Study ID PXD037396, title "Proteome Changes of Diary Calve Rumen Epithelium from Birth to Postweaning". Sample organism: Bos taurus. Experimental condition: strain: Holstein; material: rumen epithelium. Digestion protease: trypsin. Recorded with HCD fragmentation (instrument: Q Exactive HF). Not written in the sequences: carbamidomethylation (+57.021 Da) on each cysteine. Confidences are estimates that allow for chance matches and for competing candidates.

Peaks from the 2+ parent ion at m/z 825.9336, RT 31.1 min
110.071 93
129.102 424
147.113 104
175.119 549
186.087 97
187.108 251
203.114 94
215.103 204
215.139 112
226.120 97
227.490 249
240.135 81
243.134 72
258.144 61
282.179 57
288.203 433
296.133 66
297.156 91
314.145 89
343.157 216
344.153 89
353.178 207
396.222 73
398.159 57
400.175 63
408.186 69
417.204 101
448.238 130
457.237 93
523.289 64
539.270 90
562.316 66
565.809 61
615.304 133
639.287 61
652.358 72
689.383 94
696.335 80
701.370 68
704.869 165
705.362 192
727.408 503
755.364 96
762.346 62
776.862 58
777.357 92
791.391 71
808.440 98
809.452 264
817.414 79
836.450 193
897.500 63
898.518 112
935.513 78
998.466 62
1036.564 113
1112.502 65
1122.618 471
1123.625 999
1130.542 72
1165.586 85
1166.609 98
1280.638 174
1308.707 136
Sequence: LEKDETVFLQATEK
Estimated confidence: high
Mods: none; Error: +0.9 ppm; Bond coverage: 8 of 13; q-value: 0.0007; Species: Bos taurus; Order not shown by the fragments: L1-E2, D4-E5, L9-Q10, A11-E13
Assigned peaks: y1-H2O (129.102), y1 (147.113), a2 (215.139), b2 (243.134), y2-H2O (258.144), y4 (448.238), b5 (615.304), y6 (689.383), y12 2+ (704.869), precursor-NH3 2+ (817.414), y7 (836.450), y8 (935.513), y9 (1036.564), y11 (1280.638)